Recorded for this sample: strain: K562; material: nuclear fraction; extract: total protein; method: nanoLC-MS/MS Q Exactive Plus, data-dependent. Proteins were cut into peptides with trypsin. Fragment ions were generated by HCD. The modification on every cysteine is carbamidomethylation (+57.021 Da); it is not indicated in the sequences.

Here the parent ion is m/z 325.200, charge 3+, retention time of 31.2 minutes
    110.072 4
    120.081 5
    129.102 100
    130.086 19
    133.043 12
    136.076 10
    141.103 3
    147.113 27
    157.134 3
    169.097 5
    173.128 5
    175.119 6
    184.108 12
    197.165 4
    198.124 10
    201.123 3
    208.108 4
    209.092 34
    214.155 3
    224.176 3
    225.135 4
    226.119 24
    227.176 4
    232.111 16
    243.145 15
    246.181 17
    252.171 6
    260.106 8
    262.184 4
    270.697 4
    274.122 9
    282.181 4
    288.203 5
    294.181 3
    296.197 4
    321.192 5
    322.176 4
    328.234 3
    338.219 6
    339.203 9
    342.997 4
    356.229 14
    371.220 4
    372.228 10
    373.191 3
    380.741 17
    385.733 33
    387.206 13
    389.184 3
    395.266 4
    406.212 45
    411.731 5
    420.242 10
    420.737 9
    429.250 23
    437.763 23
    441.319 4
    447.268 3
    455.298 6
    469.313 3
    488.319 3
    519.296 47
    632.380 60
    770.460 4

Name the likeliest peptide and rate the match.
VNKLICVK, probability 99%

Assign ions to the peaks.
y1-H2O = 129.10, y1-NH3 = 130.09, C(cam) immonium = 133.04, y1 = 147.11, y2 = 246.18, int. NKL = 356.23, y6-NH3++ = 372.23, int. ICV = 373.19, y6++ = 380.74, int. LIC = 387.21, y3-NH3 = 389.18, y3 = 406.21, y7-NH3++ = 429.25, y7++ = 437.76, b4 = 455.30, int. NKLI = 469.31, y4 = 519.30, y5 = 632.38

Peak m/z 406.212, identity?
m/z 406.212 is y3: the last 3 residues (CVK), charge 1+.

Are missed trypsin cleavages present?
Yes: after K3 (1 in all).

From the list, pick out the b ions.
b4.

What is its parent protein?
Exosome complex component RRP4 (EXOSC2, Q13868), residues 63 to 70.